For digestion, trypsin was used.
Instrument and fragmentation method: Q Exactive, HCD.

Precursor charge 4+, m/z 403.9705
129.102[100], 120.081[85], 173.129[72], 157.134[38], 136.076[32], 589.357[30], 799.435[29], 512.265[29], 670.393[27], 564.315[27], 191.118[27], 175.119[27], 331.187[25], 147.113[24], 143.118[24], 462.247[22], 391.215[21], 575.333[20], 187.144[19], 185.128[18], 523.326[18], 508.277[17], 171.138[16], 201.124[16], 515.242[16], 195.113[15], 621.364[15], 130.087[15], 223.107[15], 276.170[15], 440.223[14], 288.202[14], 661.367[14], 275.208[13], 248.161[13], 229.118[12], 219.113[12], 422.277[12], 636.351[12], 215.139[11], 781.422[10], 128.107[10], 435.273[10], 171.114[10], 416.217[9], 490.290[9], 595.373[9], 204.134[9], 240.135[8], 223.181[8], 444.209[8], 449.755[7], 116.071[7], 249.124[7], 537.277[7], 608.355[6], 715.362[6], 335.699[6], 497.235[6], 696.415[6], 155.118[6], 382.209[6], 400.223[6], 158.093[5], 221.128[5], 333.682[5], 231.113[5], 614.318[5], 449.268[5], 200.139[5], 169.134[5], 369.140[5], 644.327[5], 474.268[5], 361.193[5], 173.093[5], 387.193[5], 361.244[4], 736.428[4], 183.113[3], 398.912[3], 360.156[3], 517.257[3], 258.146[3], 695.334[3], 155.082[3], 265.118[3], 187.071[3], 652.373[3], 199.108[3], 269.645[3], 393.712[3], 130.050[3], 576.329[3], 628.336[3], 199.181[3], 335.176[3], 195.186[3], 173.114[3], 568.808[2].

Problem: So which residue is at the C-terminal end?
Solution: Lysine, i.e. K.

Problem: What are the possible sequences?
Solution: SLKEGEAVEFTFKK
Confidence: 99%

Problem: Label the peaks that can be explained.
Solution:
120.081  F immonium
129.102  y1-18
130.087  y1-17
147.113  y1
173.129  a2
183.113  b2-18
201.124  b2
258.146  b5^2
275.208  y2
335.699  y5^2
391.215  y6-18^2
400.223  y6^2
422.277  y3
444.209  internal KEGE
449.755  y7^2
523.326  y4
644.327  b6
670.393  y5
715.362  b7
781.422  y6-18
799.435  y6

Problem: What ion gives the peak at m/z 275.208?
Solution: Peak at m/z 275.208, assigned y2: the last 2 residues (KK), charge 1+.

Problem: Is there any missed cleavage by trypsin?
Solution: Cleavage was missed after K3 and K13, for a total of 2.